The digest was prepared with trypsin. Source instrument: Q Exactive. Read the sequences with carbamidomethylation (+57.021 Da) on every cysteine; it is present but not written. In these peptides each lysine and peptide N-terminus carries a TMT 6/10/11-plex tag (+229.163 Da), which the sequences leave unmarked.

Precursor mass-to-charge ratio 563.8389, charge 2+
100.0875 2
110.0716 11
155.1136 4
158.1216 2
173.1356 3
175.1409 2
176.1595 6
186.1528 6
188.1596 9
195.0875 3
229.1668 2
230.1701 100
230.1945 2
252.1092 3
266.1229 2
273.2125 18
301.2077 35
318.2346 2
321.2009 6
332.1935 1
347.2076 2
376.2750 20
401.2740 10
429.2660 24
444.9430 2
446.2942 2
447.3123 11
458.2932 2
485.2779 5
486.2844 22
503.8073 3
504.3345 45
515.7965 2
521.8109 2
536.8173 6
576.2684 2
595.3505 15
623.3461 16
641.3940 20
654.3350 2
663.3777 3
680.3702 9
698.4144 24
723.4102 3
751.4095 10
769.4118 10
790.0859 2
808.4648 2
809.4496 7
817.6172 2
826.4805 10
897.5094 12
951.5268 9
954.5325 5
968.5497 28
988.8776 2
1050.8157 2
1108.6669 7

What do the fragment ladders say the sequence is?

The neutral mass is 1125.663 Da for the 2+ precursor at m/z 563.8389.

y ions in order from the C-terminus, measured from water plus a proton (19.018):
y1 376.2750: +357.2572 = K(+229.16)
y2 447.3123: +71.0373 = A
y3 504.3345: +57.0222 = G
y4 641.3940: +137.0595 = H
y5 698.4144: +57.0204 = G
y6 826.4805: +128.0661 = Q
Between the last y ion and the whole peptide (MH+): 300.19 = A with the terminal +229.16

Start at 1.007 (a proton) and follow the b series from the N-terminus:
b1 301.2077: +300.2004 = A with the terminal +229.16
b2 429.2660: +128.0583 = Q
b3 486.2844: +57.0184 = G
b4 623.3461: +137.0617 = H
b5 680.3702: +57.0241 = G
b6 751.4095: +71.0393 = A
From the last b ion to the whole peptide (MH+, less water): 357.25 = K(+229.16)

For the matched peptide, AQGHGAK, the calculated mass is 1125.666 Da.

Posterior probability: 99%
Explained peaks:
110.0716 immonium H
195.0875 int(GH)
230.1701 cleaved tag
252.1092 int(GHG)
266.1229 int(HGA)
273.2125 a1
301.2077 b1
321.2009 y4 2+
376.2750 y1
401.2740 a2
429.2660 b2
447.3123 y2
458.2932 a3
486.2844 b3
504.3345 y3
595.3505 a4
623.3461 b4
641.3940 y4
680.3702 b5
698.4144 y5
723.4102 a6
751.4095 b6
809.4496 y6-NH3
826.4805 y6